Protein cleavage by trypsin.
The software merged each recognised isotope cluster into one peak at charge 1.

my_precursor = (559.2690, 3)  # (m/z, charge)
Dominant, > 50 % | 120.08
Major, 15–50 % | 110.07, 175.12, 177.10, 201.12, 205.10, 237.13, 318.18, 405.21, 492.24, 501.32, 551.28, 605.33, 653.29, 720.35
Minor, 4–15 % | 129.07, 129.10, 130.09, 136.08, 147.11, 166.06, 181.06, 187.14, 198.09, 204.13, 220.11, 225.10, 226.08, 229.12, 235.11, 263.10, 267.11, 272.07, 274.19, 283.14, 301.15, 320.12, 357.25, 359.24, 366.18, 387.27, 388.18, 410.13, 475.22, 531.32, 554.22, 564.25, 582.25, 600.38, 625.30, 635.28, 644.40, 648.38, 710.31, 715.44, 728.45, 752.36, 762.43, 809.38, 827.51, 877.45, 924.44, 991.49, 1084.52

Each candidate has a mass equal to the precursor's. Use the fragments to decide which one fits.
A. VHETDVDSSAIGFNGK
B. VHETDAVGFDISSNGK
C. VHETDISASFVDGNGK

Candidate B, VHETDAVGFDISSNGK.

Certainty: 99%
Fragment annotation: H immonium = 110.07, F immonium = 120.08, y1-H2O = 129.10, y1-NH3 = 130.09, y1 = 147.11, internal GF-CO = 177.10, internal IS = 201.12, y2 = 204.13, internal GF = 205.10, internal DI = 229.12, internal FD-CO = 235.11, b2 = 237.13, internal FD = 263.10, internal HE = 267.11, y3-NH3 = 301.15, y3 = 318.18, internal GFD = 320.12, b3 = 366.18, y4-NH3 = 388.18, y4 = 405.21, y5-NH3 = 475.22, y5 = 492.24, b5-H2O = 564.25, b5 = 582.25, y6 = 605.33, a6 = 625.30, b6-H2O = 635.28, b6 = 653.29, y7 = 720.35, b7 = 752.36, b8 = 809.38, y9 = 924.44